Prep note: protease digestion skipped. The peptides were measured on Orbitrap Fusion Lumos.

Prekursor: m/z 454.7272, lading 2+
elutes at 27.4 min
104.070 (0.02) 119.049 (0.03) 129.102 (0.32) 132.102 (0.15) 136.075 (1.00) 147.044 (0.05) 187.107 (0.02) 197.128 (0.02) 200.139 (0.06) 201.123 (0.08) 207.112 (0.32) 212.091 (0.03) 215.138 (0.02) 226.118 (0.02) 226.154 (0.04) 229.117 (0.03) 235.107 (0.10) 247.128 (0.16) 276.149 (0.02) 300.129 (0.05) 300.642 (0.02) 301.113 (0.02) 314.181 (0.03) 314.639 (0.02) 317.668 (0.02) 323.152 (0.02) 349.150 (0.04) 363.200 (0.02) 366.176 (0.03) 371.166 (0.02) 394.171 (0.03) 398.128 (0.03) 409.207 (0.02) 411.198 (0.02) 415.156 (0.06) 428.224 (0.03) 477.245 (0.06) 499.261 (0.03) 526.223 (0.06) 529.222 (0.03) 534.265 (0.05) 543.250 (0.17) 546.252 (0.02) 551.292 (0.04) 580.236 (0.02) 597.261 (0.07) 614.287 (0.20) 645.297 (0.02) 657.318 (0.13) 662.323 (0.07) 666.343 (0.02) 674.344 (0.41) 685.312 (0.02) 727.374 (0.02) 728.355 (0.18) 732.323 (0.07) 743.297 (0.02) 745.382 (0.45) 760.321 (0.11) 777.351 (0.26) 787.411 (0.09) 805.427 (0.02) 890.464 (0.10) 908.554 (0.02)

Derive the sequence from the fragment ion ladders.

Converting the precursor at m/z 454.7272 (2+) to neutral mass gives 907.440 Da.

y ions: C-terminus first, starting mass water plus a proton (19.018):
y1 132.102: +113.084 = L/I
y2 247.128: +115.026 = D
y(n) 546.252: +299.124 = a stretch that the mass alone does not identify
y(n) 674.344: +128.092 = K
y(n) 745.382: +71.038 = A
Last y ion to whole peptide (MH+): 163.07 = Y

b ladder as read from the N-terminus, with a proton (1.007) as the base:
b2 235.107: +234.100 = a gap that fits A + Y, or F + S, or H + P (order open)
b3 363.200: +128.093 = K
b4 477.245: +114.045 = N
b5 534.265: +57.020 = G
b6 662.323: +128.058 = Q
b7 777.351: +115.028 = D
Between the last b ion and the whole peptide (MH+ - H2O): 113.09 = L/I

Record: peptide YAKNGQDL, matched; mass 907.440 Da, calculated. The masses do not tell L from I, so that choice is not read from the ladders.

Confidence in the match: 99%
Explained peaks: 132.102 y1, 136.075 immonium Y, 200.139 AK internal, 207.112 a2, 229.117 y2-H2O, 235.107 b2, 247.128 y2, 300.129 NGQ internal, 301.113 GQD internal, 314.181 AKN internal, 323.152 b6-NH3++, 363.200 b3, 415.156 NGQD internal, 428.224 KNGQ internal, 477.245 b4, 529.222 y5-NH3, 534.265 b5, 546.252 y5, 645.297 b6-NH3, 657.318 y6-NH3, 662.323 b6, 674.344 y6, 727.374 y7-H2O, 728.355 y7-NH3, 745.382 y7, 760.321 b7-NH3, 777.351 b7